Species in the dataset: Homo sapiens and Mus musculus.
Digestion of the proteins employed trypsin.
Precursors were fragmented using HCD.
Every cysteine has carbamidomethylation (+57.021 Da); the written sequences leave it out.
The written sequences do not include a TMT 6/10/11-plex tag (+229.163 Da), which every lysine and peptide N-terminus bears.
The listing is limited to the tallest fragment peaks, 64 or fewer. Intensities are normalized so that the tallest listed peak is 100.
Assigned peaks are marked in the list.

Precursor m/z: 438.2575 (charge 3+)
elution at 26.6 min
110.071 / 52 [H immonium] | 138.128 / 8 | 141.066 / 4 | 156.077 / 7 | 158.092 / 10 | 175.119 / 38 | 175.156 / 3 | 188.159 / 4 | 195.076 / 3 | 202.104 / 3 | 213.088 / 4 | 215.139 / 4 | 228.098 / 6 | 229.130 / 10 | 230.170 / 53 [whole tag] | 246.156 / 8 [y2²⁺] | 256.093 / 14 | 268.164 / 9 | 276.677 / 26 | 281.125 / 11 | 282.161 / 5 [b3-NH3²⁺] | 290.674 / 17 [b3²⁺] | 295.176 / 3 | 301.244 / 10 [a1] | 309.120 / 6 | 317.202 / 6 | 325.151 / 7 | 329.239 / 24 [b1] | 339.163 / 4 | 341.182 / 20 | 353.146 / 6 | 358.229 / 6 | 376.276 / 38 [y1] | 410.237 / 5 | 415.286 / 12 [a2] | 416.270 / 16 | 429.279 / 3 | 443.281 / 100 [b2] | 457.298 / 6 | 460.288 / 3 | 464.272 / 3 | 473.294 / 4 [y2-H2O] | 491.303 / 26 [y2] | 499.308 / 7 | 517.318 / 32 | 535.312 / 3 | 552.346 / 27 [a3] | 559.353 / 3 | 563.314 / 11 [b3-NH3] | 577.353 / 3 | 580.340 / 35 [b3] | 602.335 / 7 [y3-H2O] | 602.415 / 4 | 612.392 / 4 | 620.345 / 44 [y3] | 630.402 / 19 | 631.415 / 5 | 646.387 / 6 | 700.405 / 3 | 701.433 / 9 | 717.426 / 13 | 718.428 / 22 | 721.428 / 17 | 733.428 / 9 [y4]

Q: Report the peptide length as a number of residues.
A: 7 residues.

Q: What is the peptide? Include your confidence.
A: VNHLEDK (near certain, 99%)

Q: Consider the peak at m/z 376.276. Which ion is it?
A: m/z 376.276 is identified as y1, representing the last residue (K), charge 1+.

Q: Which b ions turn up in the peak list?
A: b1, b2 and b3.

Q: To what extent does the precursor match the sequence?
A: Using the theoretical m/z of 438.2590, one obtains an error of -3.5 ppm.

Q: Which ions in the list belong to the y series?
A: y1, y2, y3 and y4.